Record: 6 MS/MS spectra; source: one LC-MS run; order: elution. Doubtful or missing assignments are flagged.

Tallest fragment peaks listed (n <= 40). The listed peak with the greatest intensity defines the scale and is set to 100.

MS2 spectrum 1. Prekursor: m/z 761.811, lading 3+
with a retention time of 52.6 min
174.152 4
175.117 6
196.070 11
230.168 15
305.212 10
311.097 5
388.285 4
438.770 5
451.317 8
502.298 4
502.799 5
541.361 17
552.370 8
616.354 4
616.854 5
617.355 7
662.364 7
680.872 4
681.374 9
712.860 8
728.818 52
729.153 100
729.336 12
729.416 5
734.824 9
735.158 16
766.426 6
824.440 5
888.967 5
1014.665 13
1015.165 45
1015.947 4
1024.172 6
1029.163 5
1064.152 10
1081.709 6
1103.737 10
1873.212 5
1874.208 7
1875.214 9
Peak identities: 175.12 [y1 +R]; 616.35 [y8-H2O++]; 305.21 [whole tag]; 616.85 [y8-H2O++ M+1]; 617.36 [y8-H2O++ M+2]
Leading candidate: [TMTpro]-K[TMTpro]VVVPPEK[TMTpro]AM[Oxidation]TR
Reliability: 30%
Other candidates: [TMTpro]-K[TMTpro]K[TMTpro]DFDTALK[TMTpro] at M+1, 5%
The evidence is split between these peptides.

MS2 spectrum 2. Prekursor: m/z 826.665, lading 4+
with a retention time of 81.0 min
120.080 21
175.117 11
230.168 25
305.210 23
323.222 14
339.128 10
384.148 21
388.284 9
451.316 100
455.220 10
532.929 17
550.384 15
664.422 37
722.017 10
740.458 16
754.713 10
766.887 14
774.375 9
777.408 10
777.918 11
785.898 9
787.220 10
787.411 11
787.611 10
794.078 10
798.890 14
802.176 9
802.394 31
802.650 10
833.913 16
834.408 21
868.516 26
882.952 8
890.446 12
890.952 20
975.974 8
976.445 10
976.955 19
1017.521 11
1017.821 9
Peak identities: none
Leading candidate: unassigned

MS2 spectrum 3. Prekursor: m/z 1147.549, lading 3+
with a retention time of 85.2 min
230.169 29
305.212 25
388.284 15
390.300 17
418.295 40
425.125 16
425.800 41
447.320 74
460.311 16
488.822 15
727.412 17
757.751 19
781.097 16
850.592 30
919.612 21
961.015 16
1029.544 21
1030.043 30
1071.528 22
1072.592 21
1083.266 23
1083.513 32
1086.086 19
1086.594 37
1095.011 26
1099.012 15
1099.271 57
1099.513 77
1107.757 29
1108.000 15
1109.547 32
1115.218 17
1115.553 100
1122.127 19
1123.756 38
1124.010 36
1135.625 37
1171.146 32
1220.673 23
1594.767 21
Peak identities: 305.21 [whole tag]
Leading candidate: [TMTpro]-ANGAPLGAGGGGSQK[TMTpro]TPLFETY[Phospho]SDWDR
Reliability: 30%
Other candidates: [TMTpro]-ANGAPLGAGGGGSQK[TMTpro]TPLFETYS[Phospho]DWDR, 15%; [TMTpro]-T[Phospho]SLRQTESDSDADRPTLNHADHSAK[TMTpro], 15%; [TMTpro]-ANGAPLGAGGGGS[Phospho]QK[TMTpro]TPLFETYSDWDR, 5%

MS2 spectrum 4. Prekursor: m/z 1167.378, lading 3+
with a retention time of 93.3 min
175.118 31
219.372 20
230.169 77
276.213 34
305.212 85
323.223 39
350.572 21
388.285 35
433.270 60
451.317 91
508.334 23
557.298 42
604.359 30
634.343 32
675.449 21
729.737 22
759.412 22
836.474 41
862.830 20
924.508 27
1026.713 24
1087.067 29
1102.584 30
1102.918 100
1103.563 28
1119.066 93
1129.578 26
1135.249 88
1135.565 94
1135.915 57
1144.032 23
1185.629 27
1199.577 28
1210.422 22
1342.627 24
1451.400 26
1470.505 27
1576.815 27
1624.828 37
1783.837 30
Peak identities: none
Leading candidate: unknown

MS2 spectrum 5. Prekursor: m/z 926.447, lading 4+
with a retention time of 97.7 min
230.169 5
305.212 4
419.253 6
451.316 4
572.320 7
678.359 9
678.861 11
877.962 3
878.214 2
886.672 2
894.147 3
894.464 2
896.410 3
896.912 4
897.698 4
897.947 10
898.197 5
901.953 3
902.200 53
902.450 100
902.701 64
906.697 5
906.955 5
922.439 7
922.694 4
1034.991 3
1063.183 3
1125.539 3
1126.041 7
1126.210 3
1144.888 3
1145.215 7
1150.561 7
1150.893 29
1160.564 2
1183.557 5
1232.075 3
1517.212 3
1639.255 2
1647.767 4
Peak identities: 451.32 [y1 +K[TMTpro]]; 572.32 [y8++]; 678.36 [y10++ +PD]; 419.25 [b1 +[TMTpro]-N]; 896.41 [b12++]; 1125.54 [b16-H3PO4++]; 901.95 [precursor-H3PO4++++]; 305.21 [whole tag]; 678.86 [y10++ M+1]; 896.91 [b12++ M+1]; 1126.04 [b16-H3PO4++ M+1]
Leading candidate: [TMTpro]-NPNNEFWEANRDIYLS[Phospho]PDRTGSSFGK[TMTpro]
Reliability: 55%

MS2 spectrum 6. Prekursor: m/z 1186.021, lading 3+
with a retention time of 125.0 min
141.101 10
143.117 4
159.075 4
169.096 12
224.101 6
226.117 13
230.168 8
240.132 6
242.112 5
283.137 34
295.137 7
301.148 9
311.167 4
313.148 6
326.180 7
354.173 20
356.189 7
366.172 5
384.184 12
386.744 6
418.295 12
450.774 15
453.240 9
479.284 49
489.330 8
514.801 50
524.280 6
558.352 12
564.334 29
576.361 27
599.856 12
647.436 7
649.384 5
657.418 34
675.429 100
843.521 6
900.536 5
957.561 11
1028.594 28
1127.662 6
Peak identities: none
Leading candidate: no reliable match

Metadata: The study's record names Homo sapiens and Bos taurus. Recorded for this sample: strain: Expi293; material: cell line tryptic peptides; treatment: pooled quench conditions; extract: phosphopeptide enriched (Zr IMAC); pooled channels: Tris, hydroxylamine, methylamine quench. Enzymatic digestion was performed using trypsin. Fragmentation: HCD; instrument: Orbitrap Ascend.